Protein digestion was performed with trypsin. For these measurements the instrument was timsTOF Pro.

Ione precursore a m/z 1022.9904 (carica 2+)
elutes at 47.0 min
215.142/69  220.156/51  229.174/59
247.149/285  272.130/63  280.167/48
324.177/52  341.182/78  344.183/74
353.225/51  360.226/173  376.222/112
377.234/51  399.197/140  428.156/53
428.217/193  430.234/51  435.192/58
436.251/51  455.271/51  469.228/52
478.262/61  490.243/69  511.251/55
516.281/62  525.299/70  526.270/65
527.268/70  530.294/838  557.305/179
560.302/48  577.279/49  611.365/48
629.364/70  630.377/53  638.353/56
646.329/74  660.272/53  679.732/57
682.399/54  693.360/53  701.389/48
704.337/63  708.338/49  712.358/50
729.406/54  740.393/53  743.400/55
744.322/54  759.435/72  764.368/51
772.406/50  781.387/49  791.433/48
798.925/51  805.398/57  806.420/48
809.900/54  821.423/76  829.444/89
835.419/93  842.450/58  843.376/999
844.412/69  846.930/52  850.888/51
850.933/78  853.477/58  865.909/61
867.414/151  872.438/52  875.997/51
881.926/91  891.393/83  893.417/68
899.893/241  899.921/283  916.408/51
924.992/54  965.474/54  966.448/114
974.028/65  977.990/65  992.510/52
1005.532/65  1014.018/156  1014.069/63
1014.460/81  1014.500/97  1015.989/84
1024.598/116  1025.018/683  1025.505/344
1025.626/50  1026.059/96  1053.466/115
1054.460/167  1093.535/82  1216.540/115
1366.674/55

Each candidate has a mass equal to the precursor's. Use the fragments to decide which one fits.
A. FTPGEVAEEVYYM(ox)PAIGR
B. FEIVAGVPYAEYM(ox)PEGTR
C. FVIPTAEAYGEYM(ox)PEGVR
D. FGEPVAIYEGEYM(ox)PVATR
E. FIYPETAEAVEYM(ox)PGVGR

Choice C (FVIPTAEAYGEYM(ox)PEGVR). The b and y ion matches total 0 for A, 1 for B, 12 for C, 0 for D and 0 for E.

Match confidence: 0.99
Peak labels:
b3 360.226
y5 557.305
b6-H2O 611.365
b6 629.364
y6 704.337
b7-H2O 740.393
y13^2 744.322
b8 829.444
y15^2 843.376
y7 867.414
y16-NH3^2 891.393
y16^2 899.921
b9 992.510
parent-NH3^2 1014.460
y9 1053.466
y10 1216.540